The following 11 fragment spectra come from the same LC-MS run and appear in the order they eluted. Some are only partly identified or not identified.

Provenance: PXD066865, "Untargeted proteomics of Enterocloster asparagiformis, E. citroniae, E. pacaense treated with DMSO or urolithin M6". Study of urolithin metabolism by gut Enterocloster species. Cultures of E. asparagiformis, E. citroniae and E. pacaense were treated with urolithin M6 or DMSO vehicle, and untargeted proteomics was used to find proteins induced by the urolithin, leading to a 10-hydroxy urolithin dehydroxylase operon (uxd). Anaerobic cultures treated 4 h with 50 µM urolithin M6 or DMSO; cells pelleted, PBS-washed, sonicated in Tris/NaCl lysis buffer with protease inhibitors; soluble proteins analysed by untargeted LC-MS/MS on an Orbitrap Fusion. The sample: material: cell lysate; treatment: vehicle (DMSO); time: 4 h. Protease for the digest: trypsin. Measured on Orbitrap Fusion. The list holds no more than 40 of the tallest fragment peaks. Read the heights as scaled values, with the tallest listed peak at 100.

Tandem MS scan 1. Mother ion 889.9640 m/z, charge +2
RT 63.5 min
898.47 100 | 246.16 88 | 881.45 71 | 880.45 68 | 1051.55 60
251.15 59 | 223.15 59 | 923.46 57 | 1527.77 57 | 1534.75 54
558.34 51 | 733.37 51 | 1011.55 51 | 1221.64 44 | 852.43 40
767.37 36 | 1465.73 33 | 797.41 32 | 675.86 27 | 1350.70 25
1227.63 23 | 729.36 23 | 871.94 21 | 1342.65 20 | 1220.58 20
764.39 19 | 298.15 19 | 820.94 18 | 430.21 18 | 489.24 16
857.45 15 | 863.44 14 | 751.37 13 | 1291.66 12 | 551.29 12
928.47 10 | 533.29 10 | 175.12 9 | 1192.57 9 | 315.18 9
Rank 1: HIGKDTDIPAGDIGVGGR selected as M+1, 0.90
Modifications: none; Calculated mass: 1776.9119 Da; Precursor neutral mass: 1777.913 Da (M+1 peak)
Annotation: 175.12 = y1 | 223.15 = a2 | 251.15 = b2 | 533.29 = b5-H2O | 551.29 = b5 | 558.34 = y6 | 764.39 = y16^2+ | 767.37 = b7 | 820.94 = y17^2+ | 880.45 = b8 | 881.45 = y10-NH3 | 898.47 = y10 | 1011.55 = y11 | 1220.58 = b12 | 1227.63 = y13 | 1342.65 = y14 | 1527.77 = y16

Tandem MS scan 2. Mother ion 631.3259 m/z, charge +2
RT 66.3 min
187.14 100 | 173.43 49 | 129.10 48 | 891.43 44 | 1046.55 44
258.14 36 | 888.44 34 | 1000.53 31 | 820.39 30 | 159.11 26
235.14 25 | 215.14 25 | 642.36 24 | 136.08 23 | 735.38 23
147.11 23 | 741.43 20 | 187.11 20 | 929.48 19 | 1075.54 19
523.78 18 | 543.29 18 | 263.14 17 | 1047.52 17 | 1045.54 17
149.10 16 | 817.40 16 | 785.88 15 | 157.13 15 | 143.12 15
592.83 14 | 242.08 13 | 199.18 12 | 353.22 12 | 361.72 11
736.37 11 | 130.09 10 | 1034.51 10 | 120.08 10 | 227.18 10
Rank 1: SVALAS(fo)TM(ox)GPGVK, 0.30; or SVALAST(fo)M(ox)GPGVK, 0.10
The doubt is over which residue is modified.
Precursor neutral mass: 1260.637 Da
Annotation (top candidate): 129.10 = y1-H2O | 130.09 = y1-NH3 | 147.11 = y1 | 159.11 = a2 | 187.11 = b2 | 258.14 = b3 | 353.22 = b4-H2O | 820.39 = y8 | 891.43 = y9 | 1075.54 = y11

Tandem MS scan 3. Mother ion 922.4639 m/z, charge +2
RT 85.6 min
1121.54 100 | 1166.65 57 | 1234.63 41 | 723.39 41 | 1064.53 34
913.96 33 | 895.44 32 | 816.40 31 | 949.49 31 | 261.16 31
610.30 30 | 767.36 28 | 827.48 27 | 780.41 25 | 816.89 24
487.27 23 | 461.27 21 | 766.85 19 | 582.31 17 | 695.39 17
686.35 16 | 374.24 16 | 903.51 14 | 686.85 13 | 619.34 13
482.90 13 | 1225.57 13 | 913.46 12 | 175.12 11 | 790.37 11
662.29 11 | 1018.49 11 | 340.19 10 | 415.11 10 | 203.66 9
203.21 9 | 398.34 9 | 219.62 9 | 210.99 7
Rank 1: VIVC[+58.0055]HLGN[+0.9840]GSSVSASIGGK, 0.90
Precursor neutral mass: 1842.913 Da
Annotation: 261.16 = y3 | 374.24 = y4 | 461.27 = y5 | 582.31 = a5 | 610.30 = b5 | 619.34 = y7 | 686.35 = y15^2+ | 695.39 = a6 | 723.39 = b6 | 766.85 = y16^2+ | 767.36 = y16^2+ iso1 | 780.41 = b7 | 816.40 = y17^2+ | 895.44 = b8 | 913.46 = parent-H2O^2+ | 913.96 = parent-NH3^2+ | 949.49 = y11 | 1064.53 = y12 | 1121.54 = y13 | 1225.57 = b12 | 1234.63 = y14

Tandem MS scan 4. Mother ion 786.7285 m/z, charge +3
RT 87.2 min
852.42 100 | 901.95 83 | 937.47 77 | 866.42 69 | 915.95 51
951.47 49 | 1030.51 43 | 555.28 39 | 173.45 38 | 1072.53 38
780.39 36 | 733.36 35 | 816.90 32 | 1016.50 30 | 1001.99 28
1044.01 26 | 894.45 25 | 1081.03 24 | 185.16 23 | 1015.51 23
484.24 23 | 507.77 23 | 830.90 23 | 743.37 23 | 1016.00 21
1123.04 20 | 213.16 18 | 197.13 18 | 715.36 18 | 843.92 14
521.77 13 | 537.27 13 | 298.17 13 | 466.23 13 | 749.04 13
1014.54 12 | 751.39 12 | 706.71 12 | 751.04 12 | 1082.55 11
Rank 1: no reliable match
Precursor neutral mass: 2357.164 Da

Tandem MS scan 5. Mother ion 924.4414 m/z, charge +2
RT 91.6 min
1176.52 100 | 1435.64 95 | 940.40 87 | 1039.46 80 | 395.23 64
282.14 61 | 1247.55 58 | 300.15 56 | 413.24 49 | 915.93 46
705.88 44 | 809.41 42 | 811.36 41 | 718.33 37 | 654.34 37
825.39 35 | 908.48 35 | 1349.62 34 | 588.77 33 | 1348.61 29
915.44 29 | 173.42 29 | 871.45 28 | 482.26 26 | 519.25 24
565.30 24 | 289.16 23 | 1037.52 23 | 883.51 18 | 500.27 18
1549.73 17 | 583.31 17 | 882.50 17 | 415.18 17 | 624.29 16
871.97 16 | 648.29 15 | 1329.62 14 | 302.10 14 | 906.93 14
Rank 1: (fo)-GITISTAHVEYETENR, 0.90
Modifications: formylation on the N-terminus; Calculated mass: 1846.8697 Da; Precursor neutral mass: 1846.868 Da
Annotation: 282.14 = b3-H2O | 289.16 = y2 | 300.15 = b3 | 395.23 = b4-H2O | 413.24 = b4 | 482.26 = b5-H2O | 500.27 = b5 | 519.25 = y4 | 583.31 = b6-H2O | 588.77 = y9^2+ | 624.29 = y10^2+ | 648.29 = y5 | 654.34 = b7-H2O | 718.33 = y12^2+ | 809.41 = b8 | 811.36 = y6 | 825.39 = y14^2+ | 908.48 = b9 | 915.44 = parent-H2O^2+ | 915.93 = parent-NH3^2+ | 940.40 = y7 | 1037.52 = b10 | 1039.46 = y8 | 1176.52 = y9 | 1247.55 = y10 | 1329.62 = b12 | 1348.61 = y11 | 1349.62 = y11 iso1 | 1435.64 = y12

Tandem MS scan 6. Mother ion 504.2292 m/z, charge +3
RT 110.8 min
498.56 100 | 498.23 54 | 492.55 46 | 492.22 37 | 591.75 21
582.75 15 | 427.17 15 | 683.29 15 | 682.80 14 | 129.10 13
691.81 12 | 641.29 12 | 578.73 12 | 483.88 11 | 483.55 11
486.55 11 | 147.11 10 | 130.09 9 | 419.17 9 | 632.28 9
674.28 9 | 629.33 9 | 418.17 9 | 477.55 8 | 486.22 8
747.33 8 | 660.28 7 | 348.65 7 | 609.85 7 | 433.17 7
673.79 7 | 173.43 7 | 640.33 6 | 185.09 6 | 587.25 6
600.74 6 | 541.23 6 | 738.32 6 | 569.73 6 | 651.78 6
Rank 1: QTVTIDGESFTFK, carrying a calcium ion in place of two protons (+37.947 Da) at an undetermined site, 0.90
Precursor neutral mass: 1509.666 Da
Annotation: 129.10 = y1-H2O | 130.09 = y1-NH3 | 147.11 = y1 | 498.23 = parent-H2O^3+ | 498.56 = parent-NH3^3+ | 541.23 = y9^2+ | 582.75 = y10-H2O^2+ | 591.75 = y10^2+ | 629.33 = y5 | 632.28 = y11-H2O^2+ | 641.29 = y11^2+ | 682.80 = y12-H2O^2+ | 683.29 = y12-NH3^2+ | 691.81 = y12^2+

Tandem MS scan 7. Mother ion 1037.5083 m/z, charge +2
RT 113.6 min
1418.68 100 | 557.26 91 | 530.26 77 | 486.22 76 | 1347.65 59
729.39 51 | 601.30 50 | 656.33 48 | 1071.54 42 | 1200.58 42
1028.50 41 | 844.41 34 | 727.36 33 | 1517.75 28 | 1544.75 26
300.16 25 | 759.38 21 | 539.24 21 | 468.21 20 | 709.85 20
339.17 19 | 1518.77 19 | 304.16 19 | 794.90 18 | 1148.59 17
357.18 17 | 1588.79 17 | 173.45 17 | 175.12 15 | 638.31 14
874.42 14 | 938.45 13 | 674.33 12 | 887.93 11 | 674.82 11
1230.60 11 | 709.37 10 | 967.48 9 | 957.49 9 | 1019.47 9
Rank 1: (fo)-LGTGEAVAFENIDKAPEER, 0.85
Modifications: formylation on the N-terminus; Calculated mass: 2073.0015 Da; Precursor neutral mass: 2073.002 Da
Annotation: 175.12 = y1 | 300.16 = b3 | 304.16 = y2 | 339.17 = b4-H2O | 357.18 = b4 | 468.21 = b5-H2O | 486.22 = b5 | 530.26 = y4 | 539.24 = b6-H2O | 557.26 = b6 | 601.30 = y5 | 638.31 = b7-H2O | 656.33 = b7 | 674.33 = y11^2+ | 709.85 = y12^2+ | 727.36 = b8 | 729.39 = y6 | 759.38 = y13^2+ | 794.90 = y14^2+ | 844.41 = y7 | 874.42 = b9 | 887.93 = y16^2+ | 938.45 = y17^2+ | 957.49 = y8 | 1028.50 = parent-H2O^2+ | 1071.54 = y9 | 1200.58 = y10 | 1230.60 = b12 | 1347.65 = y11 | 1418.68 = y12 | 1517.75 = y13 | 1544.75 = b15 | 1588.79 = y14

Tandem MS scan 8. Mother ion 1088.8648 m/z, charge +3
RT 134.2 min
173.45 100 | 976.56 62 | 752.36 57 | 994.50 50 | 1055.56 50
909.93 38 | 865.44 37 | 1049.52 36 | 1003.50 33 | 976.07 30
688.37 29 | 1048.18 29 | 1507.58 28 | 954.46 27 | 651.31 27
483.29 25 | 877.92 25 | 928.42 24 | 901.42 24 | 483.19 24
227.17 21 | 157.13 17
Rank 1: NIGVDIDNLYISQPDNGEQALEITETM(ox)VR selected as M+1, 0.60
Precursor neutral mass: 3263.573 Da (M+1 peak)
Annotation: 651.31 = y5 | 688.37 = y6-CH4SO | 752.36 = y6 | 865.44 = y7 | 901.42 = y16-NH3^2+ | 909.93 = y16^2+

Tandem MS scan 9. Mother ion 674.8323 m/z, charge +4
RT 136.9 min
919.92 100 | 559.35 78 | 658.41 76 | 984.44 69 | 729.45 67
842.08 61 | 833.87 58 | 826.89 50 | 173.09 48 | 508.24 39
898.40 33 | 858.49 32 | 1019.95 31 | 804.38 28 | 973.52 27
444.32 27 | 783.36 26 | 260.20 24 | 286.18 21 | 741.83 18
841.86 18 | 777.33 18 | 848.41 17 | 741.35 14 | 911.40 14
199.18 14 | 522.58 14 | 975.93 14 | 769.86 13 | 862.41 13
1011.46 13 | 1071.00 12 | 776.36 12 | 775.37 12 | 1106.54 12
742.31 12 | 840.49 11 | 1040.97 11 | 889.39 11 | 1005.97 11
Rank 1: TALAQAGIELYPGASGNADEAVDALLK with a calcium ion in place of two protons (+37.947 Da); the site is not settled, 0.40
Precursor neutral mass: 2695.300 Da
Annotation: 173.09 = b2 | 260.20 = y2 | 286.18 = b3 | 444.32 = y4 | 559.35 = y5 | 658.41 = y6 | 729.45 = y7 | 840.49 = y8-H2O | 858.49 = y8 | 973.52 = y9 | 1071.00 = y21^2+ | 1106.54 = y22^2+

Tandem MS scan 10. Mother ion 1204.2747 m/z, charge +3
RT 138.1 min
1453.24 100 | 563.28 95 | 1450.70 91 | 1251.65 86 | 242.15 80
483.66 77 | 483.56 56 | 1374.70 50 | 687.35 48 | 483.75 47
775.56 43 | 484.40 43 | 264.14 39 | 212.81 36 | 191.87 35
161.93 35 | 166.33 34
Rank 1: IQYGGSVSASSAPELFAQADIDGGLVGGASLKPDFGK selected as M+1, 0.60
Precursor neutral mass: 3609.802 Da (M+1 peak)
Annotation: 242.15 = b2 | 563.28 = y5 | 687.35 = b7-H2O | 1251.65 = y25^2+ | 1453.24 = y30^2+

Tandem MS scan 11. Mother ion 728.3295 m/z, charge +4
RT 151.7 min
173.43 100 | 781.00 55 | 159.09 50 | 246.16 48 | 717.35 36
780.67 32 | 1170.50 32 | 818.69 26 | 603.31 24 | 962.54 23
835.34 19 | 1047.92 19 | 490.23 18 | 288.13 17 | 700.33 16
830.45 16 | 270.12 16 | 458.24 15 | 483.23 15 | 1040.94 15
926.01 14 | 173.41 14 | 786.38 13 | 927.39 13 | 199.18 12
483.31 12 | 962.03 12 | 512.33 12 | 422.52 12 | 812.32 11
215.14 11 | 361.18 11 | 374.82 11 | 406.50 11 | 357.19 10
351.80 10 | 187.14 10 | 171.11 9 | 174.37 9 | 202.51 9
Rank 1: GIWTIPC(cm)DIALPC(cm)ATQNELNLEDAR plus a calcium ion in place of two protons (+37.947 Da), site not determined, 0.40
Precursor neutral mass: 2909.289 Da
Annotation: 159.09 = imm W | 171.11 = b2 | 246.16 = y2 | 357.19 = b3 | 361.18 = y3 | 458.24 = b4 | 490.23 = y4 | 603.31 = y5 | 700.33 = y6-NH3 | 717.35 = y6 | 830.45 = y7 | 835.34 = y14^2+ | 927.39 = y16^2+ | 1170.50 = y20^2+